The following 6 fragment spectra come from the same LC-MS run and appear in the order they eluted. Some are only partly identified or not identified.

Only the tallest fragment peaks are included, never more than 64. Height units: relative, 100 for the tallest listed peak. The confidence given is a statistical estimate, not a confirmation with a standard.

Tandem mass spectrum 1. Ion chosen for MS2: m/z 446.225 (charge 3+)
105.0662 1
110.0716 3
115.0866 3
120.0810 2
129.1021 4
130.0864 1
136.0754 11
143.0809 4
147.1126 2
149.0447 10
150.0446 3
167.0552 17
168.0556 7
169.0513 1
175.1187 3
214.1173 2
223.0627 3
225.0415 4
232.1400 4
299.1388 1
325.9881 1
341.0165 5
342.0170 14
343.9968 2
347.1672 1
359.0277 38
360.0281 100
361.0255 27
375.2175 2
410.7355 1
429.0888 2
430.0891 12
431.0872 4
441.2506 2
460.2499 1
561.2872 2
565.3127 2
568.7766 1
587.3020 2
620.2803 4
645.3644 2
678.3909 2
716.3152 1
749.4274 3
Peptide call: YYEHVDINKR
ID confidence: 0.70
Neutral mass: 1335.653 Da
Assigned peaks: 136.0754 imm. Y | 175.1187 y1 | 110.0716 imm. H | 441.2506 y7++ | 587.3020 y9++ | 645.3644 y5 | 299.1388 a2

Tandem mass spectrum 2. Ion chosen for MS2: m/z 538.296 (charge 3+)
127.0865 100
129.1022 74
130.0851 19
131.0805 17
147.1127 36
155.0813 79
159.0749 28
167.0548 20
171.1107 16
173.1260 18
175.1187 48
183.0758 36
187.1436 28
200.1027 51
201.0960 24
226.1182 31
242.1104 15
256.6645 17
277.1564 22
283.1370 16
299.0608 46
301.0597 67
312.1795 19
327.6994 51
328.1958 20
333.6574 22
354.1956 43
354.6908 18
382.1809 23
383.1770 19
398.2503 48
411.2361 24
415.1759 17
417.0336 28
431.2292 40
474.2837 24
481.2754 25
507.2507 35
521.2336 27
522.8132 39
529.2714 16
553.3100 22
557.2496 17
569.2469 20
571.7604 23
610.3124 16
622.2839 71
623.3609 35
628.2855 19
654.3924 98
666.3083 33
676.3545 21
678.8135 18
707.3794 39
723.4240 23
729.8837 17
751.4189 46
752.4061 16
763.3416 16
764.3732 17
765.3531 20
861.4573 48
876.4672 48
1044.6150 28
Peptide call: GPPTSEPPPVPANKPK
ID confidence: 0.85
Taxon: Homo sapiens; Neutral mass: 1611.866 Da
Assigned peaks: 127.0865 a2 | 654.3924 y6 | 155.0813 b2 | 129.1022 y1-H2O | 327.6994 y6++ | 522.8132 y10++ | 147.1127 y1 | 666.3083 b7 | 1044.6150 y10 | 474.2837 y9++ | 411.2361 int. PANK | 676.3545 b14-H2O++ | 130.0851 y1-NH3 | 283.1370 int. PAN

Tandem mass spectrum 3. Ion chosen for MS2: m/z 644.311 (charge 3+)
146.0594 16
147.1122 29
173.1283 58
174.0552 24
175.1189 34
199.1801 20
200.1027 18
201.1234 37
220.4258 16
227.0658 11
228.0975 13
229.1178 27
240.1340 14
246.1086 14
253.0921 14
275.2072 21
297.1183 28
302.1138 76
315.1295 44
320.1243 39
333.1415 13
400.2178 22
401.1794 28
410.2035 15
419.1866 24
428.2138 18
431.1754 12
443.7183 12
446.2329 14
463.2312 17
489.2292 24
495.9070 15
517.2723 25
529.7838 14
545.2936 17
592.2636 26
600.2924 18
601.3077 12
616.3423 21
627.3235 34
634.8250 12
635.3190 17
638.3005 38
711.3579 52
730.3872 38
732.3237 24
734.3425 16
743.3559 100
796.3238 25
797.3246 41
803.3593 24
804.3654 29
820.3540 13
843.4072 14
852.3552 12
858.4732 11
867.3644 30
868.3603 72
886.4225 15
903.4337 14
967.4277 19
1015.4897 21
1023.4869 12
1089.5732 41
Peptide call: SGTSIPLHDHPGMHGM[Oxidation]LK
ID confidence: 0.98
Taxon: Homo sapiens; Neutral mass: 1929.911 Da
Assigned peaks: 743.3559 y13++ | 711.3579 y13-CH4SO++ | 315.1295 b4-H2O | 638.3005 y11++ | 147.1122 y1 | 428.2138 b5-H2O | 600.2924 b12++ | 463.2312 int. PLHD | 734.3425 b14++ | 886.4225 y8 | 446.2329 b5 | 843.4072 y15++ | 246.1086 b3 | 228.0975 b3-H2O | 333.1415 b4 | 443.7183 y8++ | 601.3077 y5 | 1023.4869 y9

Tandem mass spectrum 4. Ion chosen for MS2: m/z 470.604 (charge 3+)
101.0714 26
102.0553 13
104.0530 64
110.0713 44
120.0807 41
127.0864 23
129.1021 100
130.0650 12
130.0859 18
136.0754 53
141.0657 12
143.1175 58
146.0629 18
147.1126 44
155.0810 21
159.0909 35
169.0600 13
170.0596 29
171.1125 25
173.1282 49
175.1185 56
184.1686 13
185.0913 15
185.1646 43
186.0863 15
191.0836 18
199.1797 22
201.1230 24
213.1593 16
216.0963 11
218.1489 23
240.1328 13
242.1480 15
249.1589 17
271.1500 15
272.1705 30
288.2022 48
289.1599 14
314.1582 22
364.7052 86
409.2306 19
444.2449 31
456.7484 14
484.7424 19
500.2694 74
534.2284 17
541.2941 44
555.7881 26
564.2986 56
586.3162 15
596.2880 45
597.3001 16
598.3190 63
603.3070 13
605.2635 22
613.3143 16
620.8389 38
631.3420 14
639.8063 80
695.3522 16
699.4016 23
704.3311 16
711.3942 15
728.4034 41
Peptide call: LSQKELLGPPEAK
ID confidence: 0.99
Taxon: Homo sapiens; Neutral mass: 1408.790 Da
Assigned peaks: 129.1021 y1-H2O | 598.3190 y6 | 173.1282 a2 | 541.2941 y5 | 147.1126 y1 | 444.2449 y4 | 101.0714 imm. Q | 201.1230 b2 | 699.4016 b6 | 218.1489 y2 | 130.0859 y1-NH3 | 586.3162 b5 | 711.3942 y7 | 271.1500 y5++ | 102.0553 imm. E

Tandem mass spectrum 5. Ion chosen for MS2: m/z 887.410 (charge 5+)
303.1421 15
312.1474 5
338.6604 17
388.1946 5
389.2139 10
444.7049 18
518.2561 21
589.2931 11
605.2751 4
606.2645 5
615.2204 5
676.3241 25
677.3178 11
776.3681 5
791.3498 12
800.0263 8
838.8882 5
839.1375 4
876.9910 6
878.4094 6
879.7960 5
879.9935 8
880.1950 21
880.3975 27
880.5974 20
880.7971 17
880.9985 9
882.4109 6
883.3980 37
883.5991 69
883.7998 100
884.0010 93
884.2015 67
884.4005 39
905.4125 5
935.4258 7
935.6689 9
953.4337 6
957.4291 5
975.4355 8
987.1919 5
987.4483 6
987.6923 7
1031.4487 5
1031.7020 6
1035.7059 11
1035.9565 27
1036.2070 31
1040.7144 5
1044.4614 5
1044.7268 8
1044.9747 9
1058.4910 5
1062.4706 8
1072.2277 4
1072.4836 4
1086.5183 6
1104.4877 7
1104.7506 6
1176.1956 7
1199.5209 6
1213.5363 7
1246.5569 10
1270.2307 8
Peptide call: QQTQHAVEGDCDIHVLKQDGQFSVLFTKCDSSPDSAEDVR
ID confidence: 0.60
Neutral mass: 4432.014 Da
Assigned peaks: 884.0010 parent-NH3^5 | 884.2015 parent-NH3^5 isotope | 884.4005 parent-NH3^5 2nd isotope | 676.3241 y6 | 518.2561 y4 | 444.7049 y8++ | 303.1421 b5-H2O++ | 791.3498 y7 | 589.2931 y5 | 389.2139 y3 | 1062.4706 y10 | 975.4355 y9 | 957.4291 y9-H2O | 615.2204 int. PDSAED | 606.2645 b5-NH3 | 1044.4614 y10-H2O | 905.4125 b8-NH3 | 388.1946 b7-H2O++ | 312.1474 b5++ | 776.3681 b7-NH3 | 605.2751 b5-H2O

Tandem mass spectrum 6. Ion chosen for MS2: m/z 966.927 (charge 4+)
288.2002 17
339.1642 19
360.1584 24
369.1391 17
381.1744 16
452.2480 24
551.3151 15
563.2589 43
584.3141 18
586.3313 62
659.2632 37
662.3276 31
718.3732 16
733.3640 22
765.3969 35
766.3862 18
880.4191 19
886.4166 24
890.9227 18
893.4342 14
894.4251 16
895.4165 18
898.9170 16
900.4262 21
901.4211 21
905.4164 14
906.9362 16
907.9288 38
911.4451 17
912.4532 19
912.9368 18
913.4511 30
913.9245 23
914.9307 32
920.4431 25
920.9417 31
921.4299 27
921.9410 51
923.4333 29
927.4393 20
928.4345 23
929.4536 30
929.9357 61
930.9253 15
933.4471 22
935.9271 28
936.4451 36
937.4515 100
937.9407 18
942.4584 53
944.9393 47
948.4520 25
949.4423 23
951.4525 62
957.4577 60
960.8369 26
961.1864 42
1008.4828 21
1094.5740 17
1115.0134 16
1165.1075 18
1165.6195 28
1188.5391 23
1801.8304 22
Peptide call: ACGKAGCALLGGETAEM[Oxidation]PDMYPPGEYDLAGFAVGAMER
ID confidence: 0.30
Runners-up: ACGKAGCALLGGETAEMPDM[Oxidation]YPPGEYDLAGFAVGAMER (confidence 0.25)
Localization is not certain.
Neutral mass: 3863.679 Da
Assigned peaks (best match): 937.4515 y9 | 563.2589 y5 | 662.3276 y6 | 928.4345 b11-NH3 | 733.3640 y7 | 1008.4828 y10

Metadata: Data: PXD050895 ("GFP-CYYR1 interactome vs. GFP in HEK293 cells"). Biological source: Homo sapiens. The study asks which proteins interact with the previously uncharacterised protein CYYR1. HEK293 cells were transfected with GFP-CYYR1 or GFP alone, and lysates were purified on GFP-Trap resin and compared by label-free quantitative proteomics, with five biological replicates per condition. Recorded for this sample: strain: HEK293; material: cell lysate; extract: GFP-Trap affinity pull-down. The digesting enzyme was trypsin. Which instrument and fragmentation? Q Exactive HF-X and HCD.